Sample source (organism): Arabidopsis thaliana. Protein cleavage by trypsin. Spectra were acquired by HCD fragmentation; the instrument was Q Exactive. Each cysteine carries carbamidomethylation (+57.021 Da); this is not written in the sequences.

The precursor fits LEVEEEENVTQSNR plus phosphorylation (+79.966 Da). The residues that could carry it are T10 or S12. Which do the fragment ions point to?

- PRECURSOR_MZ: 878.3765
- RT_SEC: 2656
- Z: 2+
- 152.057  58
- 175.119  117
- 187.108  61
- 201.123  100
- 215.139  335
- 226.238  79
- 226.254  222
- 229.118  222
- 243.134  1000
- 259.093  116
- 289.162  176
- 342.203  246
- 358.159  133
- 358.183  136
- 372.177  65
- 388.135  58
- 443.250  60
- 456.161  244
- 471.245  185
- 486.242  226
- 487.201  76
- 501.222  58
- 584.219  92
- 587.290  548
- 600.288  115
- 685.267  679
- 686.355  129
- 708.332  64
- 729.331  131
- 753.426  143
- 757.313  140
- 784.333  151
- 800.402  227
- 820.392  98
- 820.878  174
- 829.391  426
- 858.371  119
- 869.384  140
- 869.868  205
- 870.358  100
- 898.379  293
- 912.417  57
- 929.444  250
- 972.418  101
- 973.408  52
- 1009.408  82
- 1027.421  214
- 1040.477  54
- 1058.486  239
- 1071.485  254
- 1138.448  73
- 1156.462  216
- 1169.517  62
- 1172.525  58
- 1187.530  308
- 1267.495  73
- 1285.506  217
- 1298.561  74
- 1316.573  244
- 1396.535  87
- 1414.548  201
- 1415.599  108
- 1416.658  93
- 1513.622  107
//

S12 is the modified position, so the peptide reads LEVEEEENVTQS[+79.9663]NR. With the modification on S12 there is a fit to y3 at 456.161, y4 at 584.219 and b10 at 1172.525; with it on T10 there is not.

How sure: secure, 99%
Fragment annotation:
175.119 → y1
201.123 → int(VT)
215.139 → a2
229.118 → int(EV)
243.134 → b2
259.093 → int(EE)
289.162 → y2
342.203 → b3
358.159 → int(EVE)
358.183 → y3-H3PO4
388.135 → int(EEE)
443.250 → a4
456.161 → y3
471.245 → b4
486.242 → y4-H3PO4
487.201 → int(EVEE)
584.219 → y4
587.290 → y5-H3PO4
600.288 → b5
685.267 → y5
686.355 → y6-H3PO4
729.331 → b6
757.313 → y12^2+
784.333 → y6
800.402 → y7-H3PO4
829.391 → precursor-H3PO4^2+
858.371 → b7
869.868 → precursor-NH3^2+
898.379 → y7
929.444 → y8-H3PO4
972.418 → b8
1009.408 → y8-H2O
1027.421 → y8
1058.486 → y9-H3PO4
1071.485 → b9
1138.448 → y9-H2O
1156.462 → y9
1172.525 → b10
1187.530 → y10-H3PO4
1267.495 → y10-H2O
1285.506 → y10
1316.573 → y11-H3PO4
1396.535 → y11-H2O
1414.548 → y11
1513.622 → y12